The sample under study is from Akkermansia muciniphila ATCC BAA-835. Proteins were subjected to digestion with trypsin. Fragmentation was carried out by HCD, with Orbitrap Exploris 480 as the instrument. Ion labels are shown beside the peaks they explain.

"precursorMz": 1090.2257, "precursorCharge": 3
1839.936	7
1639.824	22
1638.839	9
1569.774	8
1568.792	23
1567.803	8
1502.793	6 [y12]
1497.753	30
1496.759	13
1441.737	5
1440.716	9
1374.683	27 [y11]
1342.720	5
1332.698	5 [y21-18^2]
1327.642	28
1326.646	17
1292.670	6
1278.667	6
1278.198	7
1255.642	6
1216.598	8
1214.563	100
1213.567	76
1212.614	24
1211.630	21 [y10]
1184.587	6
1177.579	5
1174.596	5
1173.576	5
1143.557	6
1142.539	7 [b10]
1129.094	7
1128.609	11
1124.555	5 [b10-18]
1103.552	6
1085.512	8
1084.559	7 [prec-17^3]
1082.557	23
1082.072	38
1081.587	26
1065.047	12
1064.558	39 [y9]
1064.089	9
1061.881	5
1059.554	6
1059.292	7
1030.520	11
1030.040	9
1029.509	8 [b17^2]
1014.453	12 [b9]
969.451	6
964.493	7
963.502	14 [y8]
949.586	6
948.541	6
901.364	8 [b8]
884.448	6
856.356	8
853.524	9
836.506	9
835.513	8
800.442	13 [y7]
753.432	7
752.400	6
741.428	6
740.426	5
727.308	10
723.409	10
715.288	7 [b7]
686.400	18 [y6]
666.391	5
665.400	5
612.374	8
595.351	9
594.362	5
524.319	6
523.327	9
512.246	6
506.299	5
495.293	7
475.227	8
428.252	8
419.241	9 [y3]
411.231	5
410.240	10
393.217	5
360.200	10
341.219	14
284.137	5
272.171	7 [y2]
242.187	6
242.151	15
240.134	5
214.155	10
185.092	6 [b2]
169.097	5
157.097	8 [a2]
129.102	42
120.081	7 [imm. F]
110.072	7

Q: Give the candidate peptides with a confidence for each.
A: SPEGSEQWLKPWVELKYFTYNPAVFPR
Confidence: 0.99
Alternatives: none
Probable second peptide in the scan: QLVSIAAGLIPFLEHDDANR, 2+, precursor 1090.08. Ions: b2 242.151, b3 341.219, y3 360.200, b4 428.252, y4 475.227, b6 612.374, y6 727.308, b8 740.426, y7 856.356, y11 1326.646